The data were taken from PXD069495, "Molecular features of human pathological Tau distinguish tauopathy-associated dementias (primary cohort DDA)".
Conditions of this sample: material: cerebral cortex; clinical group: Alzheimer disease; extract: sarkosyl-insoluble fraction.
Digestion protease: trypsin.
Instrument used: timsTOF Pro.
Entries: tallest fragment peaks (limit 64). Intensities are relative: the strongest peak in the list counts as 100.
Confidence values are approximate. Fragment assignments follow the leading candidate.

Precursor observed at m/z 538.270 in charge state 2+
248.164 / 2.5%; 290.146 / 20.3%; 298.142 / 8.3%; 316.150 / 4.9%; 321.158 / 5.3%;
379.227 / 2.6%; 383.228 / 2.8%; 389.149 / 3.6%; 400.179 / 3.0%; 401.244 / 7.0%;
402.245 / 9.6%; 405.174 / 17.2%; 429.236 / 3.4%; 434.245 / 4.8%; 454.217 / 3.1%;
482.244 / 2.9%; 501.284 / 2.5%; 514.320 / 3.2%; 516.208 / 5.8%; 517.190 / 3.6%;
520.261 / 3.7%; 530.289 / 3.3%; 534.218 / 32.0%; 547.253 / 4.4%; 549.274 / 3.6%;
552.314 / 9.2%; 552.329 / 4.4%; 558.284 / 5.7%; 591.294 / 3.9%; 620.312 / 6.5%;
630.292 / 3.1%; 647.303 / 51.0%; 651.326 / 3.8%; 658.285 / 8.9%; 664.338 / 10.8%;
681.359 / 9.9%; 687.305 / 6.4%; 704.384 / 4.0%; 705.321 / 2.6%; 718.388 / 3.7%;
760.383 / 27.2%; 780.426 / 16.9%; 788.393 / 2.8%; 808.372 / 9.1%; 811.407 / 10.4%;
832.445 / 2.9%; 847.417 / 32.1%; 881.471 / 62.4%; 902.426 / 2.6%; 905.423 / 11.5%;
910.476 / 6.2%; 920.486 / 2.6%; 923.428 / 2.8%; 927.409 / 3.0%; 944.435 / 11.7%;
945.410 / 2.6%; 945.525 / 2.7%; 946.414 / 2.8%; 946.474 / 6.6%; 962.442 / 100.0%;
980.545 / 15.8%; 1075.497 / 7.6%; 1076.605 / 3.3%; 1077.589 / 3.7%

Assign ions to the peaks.
321.16 [y2 +C[Propionamide]K] | 434.25 [y3 +I] | 549.27 [y4 +D] | 620.31 [y5 +A] | 808.37 [y7 +GM] | 905.42 [y8 +P] | 962.44 [y9 +G] | 944.44 [y9-18] | 945.41 [y9-17] | 946.41 [y9-17 13C]

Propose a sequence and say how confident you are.
LGPGMADIC[Propionamide]K
Confidence: very high
Close rivals: none

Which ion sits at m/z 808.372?
The ion observed at m/z 808.372 is y7. It represents the last 7 residues (GMADICK), charge 1+.

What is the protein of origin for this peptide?
Prosaposin (PSAP, P07602), residues 233 to 242.